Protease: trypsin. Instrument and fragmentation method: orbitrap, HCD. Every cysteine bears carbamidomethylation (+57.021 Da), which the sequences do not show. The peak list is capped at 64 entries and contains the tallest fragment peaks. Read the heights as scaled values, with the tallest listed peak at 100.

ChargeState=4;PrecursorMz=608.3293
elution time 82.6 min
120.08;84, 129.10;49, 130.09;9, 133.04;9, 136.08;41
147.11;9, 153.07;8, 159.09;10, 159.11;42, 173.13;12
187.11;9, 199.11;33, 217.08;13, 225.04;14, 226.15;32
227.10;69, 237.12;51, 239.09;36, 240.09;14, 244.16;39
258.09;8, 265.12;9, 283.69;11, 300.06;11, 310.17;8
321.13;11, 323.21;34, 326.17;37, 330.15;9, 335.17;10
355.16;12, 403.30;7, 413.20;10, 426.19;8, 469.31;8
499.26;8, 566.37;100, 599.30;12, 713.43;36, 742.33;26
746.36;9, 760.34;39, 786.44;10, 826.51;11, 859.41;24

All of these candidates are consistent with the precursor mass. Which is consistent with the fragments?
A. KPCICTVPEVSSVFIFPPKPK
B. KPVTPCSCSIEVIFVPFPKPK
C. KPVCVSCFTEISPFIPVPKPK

KPCICTVPEVSSVFIFPPKPK, choice A. Matched b and y ions stand at 13 for A, 5 for B and 4 for C.

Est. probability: 0.99
Peak assignments: y5 = 566.37; immonium F = 120.08; int PE = 227.10; y1-H2O = 129.10; int VS-CO = 159.11; b6 = 760.34; y2 = 244.16; int VPE = 326.17; y6 = 713.43; int PPK = 323.21; int PE-CO = 199.11; b2 = 226.15; b6-H2O = 742.33; b7 = 859.41; int PEVSSV = 599.30; y7 = 826.51; y5++ = 283.69; y14++ = 786.44; int PEVS = 413.20; immonium C(cam) = 133.04; int VS = 187.11; y1-NH3 = 130.09; b5++ = 330.15; y1 = 147.11; y4 = 469.31; b4 = 499.26; int PC = 258.09